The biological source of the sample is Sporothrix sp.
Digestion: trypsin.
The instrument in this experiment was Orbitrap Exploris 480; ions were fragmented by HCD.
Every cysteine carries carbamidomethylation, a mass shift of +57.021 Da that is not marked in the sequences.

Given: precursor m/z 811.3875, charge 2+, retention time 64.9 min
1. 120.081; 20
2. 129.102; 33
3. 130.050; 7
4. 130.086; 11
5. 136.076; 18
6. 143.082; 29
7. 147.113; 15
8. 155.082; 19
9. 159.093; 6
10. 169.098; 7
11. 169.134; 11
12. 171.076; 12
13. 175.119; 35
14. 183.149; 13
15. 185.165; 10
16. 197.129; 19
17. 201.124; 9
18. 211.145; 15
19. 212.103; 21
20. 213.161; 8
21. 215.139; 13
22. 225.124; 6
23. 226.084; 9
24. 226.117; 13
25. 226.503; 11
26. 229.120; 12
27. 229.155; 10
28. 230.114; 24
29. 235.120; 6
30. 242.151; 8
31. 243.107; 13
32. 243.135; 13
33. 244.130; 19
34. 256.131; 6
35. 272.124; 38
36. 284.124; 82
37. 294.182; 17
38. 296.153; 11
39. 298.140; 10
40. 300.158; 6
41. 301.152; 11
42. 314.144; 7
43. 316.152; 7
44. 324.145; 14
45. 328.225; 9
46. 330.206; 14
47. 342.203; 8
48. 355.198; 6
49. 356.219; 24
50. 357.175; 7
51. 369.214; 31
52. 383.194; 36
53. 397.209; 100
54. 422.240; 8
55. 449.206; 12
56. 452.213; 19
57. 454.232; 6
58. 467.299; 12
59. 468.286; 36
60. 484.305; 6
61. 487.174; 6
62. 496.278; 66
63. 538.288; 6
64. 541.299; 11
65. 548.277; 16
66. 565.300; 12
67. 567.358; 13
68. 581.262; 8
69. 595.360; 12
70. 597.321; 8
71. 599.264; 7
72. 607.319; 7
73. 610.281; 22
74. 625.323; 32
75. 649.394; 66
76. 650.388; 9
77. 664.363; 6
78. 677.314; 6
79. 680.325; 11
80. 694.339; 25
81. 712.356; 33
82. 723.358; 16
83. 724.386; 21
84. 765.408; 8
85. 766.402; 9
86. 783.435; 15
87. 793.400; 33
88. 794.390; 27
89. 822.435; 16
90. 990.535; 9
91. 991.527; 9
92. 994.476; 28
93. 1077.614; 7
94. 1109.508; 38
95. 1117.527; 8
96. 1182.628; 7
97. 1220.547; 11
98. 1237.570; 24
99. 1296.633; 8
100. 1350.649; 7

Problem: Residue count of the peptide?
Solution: The peptide has 14 residues.

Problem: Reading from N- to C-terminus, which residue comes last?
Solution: Arginine, written R.

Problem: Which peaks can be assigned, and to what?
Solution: 175.119 -> y1, 610.281 -> y4, 723.358 -> y5, 822.435 -> y6, 994.476 -> y8, 1109.508 -> y9, 1237.570 -> y10, 1350.649 -> y11, 143.082 -> b2, 272.124 -> b3, 1220.547 -> y10-NH3, 244.130 -> a3, 120.081 -> F immonium

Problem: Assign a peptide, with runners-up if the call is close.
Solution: AAELQDGDVICFQR [99%]

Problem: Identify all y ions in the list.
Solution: y1, y4, y5, y6, y8, y9, y10 and y11.

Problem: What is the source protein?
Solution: ubiquitinyl hydrolase 1 (UBP15, A0ABP0BI51, Sporothrix eucalyptigena), residues 786 to 799.

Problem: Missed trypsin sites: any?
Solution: No site was missed.

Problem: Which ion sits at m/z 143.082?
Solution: m/z 143.082 is b2: the first 2 residues (AA), charge 1+.